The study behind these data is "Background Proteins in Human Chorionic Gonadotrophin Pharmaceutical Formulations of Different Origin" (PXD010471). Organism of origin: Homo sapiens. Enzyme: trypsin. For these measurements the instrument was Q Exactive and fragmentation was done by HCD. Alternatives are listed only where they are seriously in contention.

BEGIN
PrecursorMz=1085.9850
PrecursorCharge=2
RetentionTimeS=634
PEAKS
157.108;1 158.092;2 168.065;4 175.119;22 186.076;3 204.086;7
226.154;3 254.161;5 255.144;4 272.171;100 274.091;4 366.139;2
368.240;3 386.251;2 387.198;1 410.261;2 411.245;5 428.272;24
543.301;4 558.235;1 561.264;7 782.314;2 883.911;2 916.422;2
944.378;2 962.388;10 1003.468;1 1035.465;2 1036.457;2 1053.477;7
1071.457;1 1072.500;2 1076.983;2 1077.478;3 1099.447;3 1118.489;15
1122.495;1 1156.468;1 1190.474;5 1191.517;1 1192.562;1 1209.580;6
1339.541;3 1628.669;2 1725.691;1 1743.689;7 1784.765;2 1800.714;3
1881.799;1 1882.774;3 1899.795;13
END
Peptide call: RSTTDCGGPKDHPLTCDDPR, 90%
Mods: none
Molecular formula: C86H139N29O33S2
Monoisotopic mass: 2169.9532 Da
Precursor mass error: +1.1 ppm
Matched intensity: 63%
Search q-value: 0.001
Fragment assignments: 157.11 is y1-H2O+ | 158.09 is y1-NH3+ | 175.12 is y1+ | 226.15 is int(PK) | 254.16 is y2-H2O+ | 255.14 is y2-NH3+ | 272.17 is y2+ | 387.20 is y3+ | 561.26 is b5+ | 916.42 is y8+ | 1003.47 is b10+ | 1035.47 is y9-H2O+ | 1036.46 is y9-NH3+ | 1053.48 is y9+ | 1076.98 is prec-H2O++ | 1077.48 is prec-NH3++ | 1118.49 is b11+ | 1784.77 is b17+ | 1881.80 is b18-H2O+ | 1882.77 is b18-NH3+ | 1899.80 is b18+